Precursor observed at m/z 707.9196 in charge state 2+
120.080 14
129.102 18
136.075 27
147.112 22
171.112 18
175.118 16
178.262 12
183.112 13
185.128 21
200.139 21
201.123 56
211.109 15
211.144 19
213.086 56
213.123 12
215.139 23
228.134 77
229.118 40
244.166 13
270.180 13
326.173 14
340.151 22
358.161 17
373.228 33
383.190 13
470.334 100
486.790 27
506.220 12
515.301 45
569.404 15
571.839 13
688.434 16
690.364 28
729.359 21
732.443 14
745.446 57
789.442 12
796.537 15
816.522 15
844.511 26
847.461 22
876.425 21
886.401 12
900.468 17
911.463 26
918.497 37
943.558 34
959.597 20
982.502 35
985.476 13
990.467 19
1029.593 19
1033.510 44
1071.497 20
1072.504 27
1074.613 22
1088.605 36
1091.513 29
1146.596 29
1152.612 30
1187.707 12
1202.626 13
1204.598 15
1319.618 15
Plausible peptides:
1) LNIDYNLVPLIK (99%)
Modifications: none
Chemical formula: C67H111N15O18
Precursor error: +1.1 ppm
Intensity explained: 23%
Cleavages seen: 7 of 11
Measured neutral mass: 1413.825 Da
Residues the ladder does not order: L1-N2, N6-L7, P9-I11
Peak assignments: 129.102 y1-H2O, 136.075 immonium Y, 147.112 y1, 200.139 a2, 211.109 b2-NH3, 228.134 b2, 470.334 y4, 569.404 y5, 796.537 y7, 959.597 y8, 1074.613 y9, 1187.707 y10
Probably co-isolated: HRPIALGVQGLADTFM[Oxidation]LLR, charge 3, m/z 708.73; its peaks: 175.118 y1, 745.446 b7, 844.511 b8, 911.463 y7, 982.502 y8, 1029.593 b10, 1152.612 y10

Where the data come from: Recorded for this sample: organism: Saccharomyces cerevisiae. Enzyme: trypsin. The peptide ions were fragmented by HCD.